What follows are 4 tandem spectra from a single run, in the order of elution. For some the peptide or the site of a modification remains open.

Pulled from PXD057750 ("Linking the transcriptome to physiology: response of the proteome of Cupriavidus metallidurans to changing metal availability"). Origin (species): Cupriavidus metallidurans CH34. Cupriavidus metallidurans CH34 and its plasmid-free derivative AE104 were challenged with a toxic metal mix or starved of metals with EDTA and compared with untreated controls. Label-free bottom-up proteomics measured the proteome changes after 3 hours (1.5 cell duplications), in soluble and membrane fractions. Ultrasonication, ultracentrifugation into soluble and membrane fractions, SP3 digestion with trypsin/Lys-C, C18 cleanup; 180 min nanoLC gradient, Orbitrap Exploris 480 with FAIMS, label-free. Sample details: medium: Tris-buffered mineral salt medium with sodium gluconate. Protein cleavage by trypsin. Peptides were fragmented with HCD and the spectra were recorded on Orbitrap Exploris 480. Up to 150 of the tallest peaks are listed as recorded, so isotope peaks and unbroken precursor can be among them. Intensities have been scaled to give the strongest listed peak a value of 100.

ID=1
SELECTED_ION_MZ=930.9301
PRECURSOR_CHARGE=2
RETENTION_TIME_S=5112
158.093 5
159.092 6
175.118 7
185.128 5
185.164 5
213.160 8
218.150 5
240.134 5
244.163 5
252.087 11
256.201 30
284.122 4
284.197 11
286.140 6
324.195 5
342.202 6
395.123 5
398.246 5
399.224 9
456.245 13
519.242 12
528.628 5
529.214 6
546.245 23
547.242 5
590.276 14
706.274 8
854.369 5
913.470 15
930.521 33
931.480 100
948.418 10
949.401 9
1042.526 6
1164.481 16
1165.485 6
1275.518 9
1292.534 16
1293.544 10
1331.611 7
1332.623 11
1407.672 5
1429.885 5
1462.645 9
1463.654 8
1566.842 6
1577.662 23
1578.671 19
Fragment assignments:
175.118  y1 +R
546.245  y4 +PC[+57.0215]N
706.274  y5 +C[+57.0215]
1164.481  y9
1292.534  y10 +Q
1462.645  y12 +GL
1577.662  y13 +D
284.197  b2 +[+57.0215]-IL
399.224  b3 +D
456.245  b4 +G
913.470  b8
158.093  y1-NH3
529.214  y4-NH3
1275.518  y10-NH3
256.201  a2
286.140  int. LDG
1165.485  y9 isotope
1293.544  y10 isotope
1463.654  y12 isotope
1578.671  y13 isotope
Suggested sequence: [+57.0215]-ILDGLQTDELC[+57.0215]PC[+57.0215]NR (confidence 0.65)

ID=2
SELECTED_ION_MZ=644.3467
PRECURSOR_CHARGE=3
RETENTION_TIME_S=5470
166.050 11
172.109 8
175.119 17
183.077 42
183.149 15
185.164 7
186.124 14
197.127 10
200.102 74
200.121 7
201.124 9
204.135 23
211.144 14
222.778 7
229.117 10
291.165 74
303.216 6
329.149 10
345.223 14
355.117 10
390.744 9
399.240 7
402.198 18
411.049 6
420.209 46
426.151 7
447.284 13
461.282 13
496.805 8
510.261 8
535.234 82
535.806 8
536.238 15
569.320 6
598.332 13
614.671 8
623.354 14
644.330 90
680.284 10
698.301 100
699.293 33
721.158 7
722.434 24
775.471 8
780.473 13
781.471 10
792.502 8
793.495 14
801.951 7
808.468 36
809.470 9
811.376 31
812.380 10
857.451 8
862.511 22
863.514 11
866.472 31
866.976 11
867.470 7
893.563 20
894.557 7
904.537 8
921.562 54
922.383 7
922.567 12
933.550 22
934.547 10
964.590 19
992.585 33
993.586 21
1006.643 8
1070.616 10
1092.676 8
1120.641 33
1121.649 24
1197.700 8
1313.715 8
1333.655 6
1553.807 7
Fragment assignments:
204.135  y2 +GK
291.165  y3 +S
420.209  y4 +E
535.234  y5 +N[+0.9840]
698.301  y6 +Y
811.376  y7 +I
801.951  y14 2+
866.472  y15 2+ +E
200.102  b2 +AQ
329.149  b3 +E
598.332  b5 +LR
808.468  b7 +PL
921.562  b8 +L
461.282  b8 2+
992.585  b9 +A
496.805  b9 2+
1120.641  b10 +Q
186.124  y2-H2O
402.198  y4-H2O
680.284  y6-H2O
857.451  y15-H2O 2+
183.077  b2-NH3
904.537  b8-NH3
172.109  a2
780.473  a7
893.563  a8
964.590  a9
183.149  int. PL-CO
211.144  int. PL
536.238  y5 isotope
781.471  a7 isotope
809.470  b7 isotope
812.380  y7 isotope
866.976  y15 2+ isotope
867.470  y15 2+ 2nd isotope
922.567  b8 isotope
993.586  b9 isotope
1121.649  b10 isotope
Suggested sequence: AQELRPLLAQIYN[+0.9840]ESGK (confidence 0.99)
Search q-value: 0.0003; Protein's organism: Cupriavidus metallidurans

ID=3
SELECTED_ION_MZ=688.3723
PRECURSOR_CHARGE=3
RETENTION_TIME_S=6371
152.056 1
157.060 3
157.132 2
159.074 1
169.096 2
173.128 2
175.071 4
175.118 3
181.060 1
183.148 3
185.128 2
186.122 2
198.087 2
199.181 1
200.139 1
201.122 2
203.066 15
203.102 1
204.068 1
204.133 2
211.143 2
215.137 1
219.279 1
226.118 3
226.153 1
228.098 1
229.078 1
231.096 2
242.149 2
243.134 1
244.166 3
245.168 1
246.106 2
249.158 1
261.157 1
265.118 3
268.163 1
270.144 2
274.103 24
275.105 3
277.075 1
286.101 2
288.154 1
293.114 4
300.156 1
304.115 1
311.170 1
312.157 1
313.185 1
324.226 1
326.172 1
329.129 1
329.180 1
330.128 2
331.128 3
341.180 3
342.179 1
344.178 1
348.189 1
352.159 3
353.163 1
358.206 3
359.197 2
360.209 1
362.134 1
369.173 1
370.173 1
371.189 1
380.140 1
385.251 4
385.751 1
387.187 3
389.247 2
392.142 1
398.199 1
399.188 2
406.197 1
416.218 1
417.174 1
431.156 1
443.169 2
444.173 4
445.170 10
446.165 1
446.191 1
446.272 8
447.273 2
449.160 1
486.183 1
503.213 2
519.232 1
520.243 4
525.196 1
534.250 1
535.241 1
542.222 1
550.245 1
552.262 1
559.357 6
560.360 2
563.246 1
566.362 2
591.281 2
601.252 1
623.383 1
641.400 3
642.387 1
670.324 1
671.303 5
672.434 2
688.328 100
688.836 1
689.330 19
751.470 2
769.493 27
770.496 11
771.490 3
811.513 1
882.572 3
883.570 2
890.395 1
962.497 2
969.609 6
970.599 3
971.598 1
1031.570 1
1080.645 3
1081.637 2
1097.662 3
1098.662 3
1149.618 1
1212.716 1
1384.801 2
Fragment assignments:
204.133  y2 +GK
389.247  y3 +K[+57.0215]
446.272  y4 +G
559.357  y5 +L
672.434  y6 +L
769.493  y7 +P
385.251  y7 2+
882.572  y8 +L
969.609  y9 +S
1097.662  y10 +Q
1384.801  y13 +SSI
203.066  b2 +SD
274.103  b3 +A
387.187  b4 +L
550.245  b5 +Y
186.122  y2-H2O
1080.645  y10-NH3
369.173  b4-H2O
175.071  a2
246.106  a3
157.132  int. AL-CO
173.128  int. SI-CO
183.148  int. LP-CO
185.128  int. AL
201.122  int. SI
211.143  int. LP
242.149  int. IQ
265.118  int. YE-CO
270.144  int. SSI-H2O
286.101  int. ESS-H2O
288.154  int. SSI
293.114  int. YE
300.156  int. DAL
304.115  int. ESS
311.170  int. SIQ-H2O
324.226  int. LPL
329.180  int. SIQ
348.189  int. ALY
406.197  int. LYE
566.362  int. PLLGK[+57.0215]
623.383  int. PLLGK[+57.0215]G
204.068  b2 isotope
275.105  b3 isotope
370.173  b4-H2O isotope
385.751  y7 2+ isotope
447.273  y4 isotope
560.360  y5 isotope
770.496  y7 isotope
883.570  y8 isotope
1098.662  y10 isotope
Suggested sequence: SDALYESSIQSLPLLGK[+57.0215]GK (confidence 0.70); else SDALYESSIQSLPLLGKGK[+57.0215] (confidence 0.05)

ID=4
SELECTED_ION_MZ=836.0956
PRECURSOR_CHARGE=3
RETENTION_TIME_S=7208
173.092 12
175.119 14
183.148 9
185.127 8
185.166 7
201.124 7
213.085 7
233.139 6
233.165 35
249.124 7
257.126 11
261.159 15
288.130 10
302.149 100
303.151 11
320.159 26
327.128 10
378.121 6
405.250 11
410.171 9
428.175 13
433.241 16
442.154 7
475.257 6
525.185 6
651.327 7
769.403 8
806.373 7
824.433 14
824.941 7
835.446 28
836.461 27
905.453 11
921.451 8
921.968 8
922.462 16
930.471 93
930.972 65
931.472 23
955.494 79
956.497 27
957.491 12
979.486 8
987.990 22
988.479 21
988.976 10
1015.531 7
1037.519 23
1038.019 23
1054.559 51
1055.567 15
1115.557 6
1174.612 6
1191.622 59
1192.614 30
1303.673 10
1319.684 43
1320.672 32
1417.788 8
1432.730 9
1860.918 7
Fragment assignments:
175.119  y1 +R
769.403  y7
955.494  y9 +SV
1054.559  y10 +V
1191.622  y11 +H
1319.684  y12 +Q
824.433  y15 2+ +NTI
930.471  y17 2+ +PD
987.990  y18 2+ +D
1037.519  y19 2+ +V
173.092  b2 +AT
320.159  b3 +F
433.241  b4 +I
921.968  y17-NH3 2+
302.149  b3-H2O
405.250  a4
213.085  int. DP
233.165  int. FI-CO
249.124  int. TF
261.159  int. FI
327.128  int. PDN
428.175  int. PDNT
442.154  int. DPDN
475.257  int. FIVD
303.151  b3-H2O isotope
824.941  y15 2+ isotope
922.462  y17-NH3 2+ isotope
930.972  y17 2+ isotope
931.472  y17 2+ 2nd isotope
956.497  y9 isotope
1038.019  y19 2+ isotope
1055.567  y10 isotope
Suggested sequence: ATFIVDPDNTIQHVSVN[-17.0265]NLNVGR (confidence 0.25); else ATFIVDPDNTIQHVSVNN[-17.0265]LNVGR (confidence 0.25); else ATFIVDPDNTIQHVSVNNLN[-17.0265]VGR (confidence 0.25)